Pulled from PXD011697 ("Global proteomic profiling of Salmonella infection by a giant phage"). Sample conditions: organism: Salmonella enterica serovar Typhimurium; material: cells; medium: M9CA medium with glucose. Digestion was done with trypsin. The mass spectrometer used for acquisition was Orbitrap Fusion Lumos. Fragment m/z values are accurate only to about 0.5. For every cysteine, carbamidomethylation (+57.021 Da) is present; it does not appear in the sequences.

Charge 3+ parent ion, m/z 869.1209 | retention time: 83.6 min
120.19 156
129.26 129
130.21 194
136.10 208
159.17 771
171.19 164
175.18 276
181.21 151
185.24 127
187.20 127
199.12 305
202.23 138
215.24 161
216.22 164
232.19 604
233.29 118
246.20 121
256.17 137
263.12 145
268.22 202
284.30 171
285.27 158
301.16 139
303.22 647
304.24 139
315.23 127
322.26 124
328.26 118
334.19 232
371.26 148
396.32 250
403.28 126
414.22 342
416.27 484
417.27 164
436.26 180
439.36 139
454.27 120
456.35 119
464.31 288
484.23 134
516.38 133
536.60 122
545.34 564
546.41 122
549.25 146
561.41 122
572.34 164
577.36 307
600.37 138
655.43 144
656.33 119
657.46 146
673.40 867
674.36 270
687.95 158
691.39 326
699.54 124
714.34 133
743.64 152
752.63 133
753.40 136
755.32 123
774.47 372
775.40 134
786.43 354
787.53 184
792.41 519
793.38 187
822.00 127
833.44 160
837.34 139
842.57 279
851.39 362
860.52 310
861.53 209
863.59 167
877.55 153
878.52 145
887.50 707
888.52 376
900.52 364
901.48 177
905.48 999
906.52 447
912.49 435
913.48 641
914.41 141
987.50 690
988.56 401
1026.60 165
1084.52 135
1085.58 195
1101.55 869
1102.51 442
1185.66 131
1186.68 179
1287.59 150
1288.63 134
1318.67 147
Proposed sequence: AALAHLNTLPTSQWNSNIQELAGR - 0.99
PTMs: none
Calculated monoisotopic mass: 2604.3408 Da
Mass error: +0.0 ppm
Share of listed intensity explained: 56%
Bond coverage: 17 of 23
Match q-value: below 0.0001
Observed mass: 2604.341 Da
Residues whose order the peaks leave open: A1-L3, A4-H5, P10-Q13
Fragment annotation: b9 = 905.48, y10 = 1101.55, y6 = 673.40, immonium W = 159.17, b9-H2O = 887.50, y9 = 987.50, y3 = 303.22, y2 = 232.19, y5 = 545.34, b8 = 792.41, y4 = 416.27, b9 isotope = 906.52, y10 isotope = 1102.51, y9 isotope = 988.56, b9-H2O isotope = 888.52, b8-H2O = 774.47, y8 = 900.52, y15^2+ = 851.39, y7 = 786.43, b7 = 691.39, b6 = 577.36, b5 = 464.31, y1 = 175.18, b11-H2O = 1085.58, b8 isotope = 793.38, y7 isotope = 787.53, a5 = 436.26, y8 isotope = 901.48, y4 isotope = 417.27, a9 = 877.55, y11 = 1287.59, b13 = 1318.67, b3 = 256.17, y10-NH3 = 1084.52, y11 isotope = 1288.63, y5 isotope = 546.41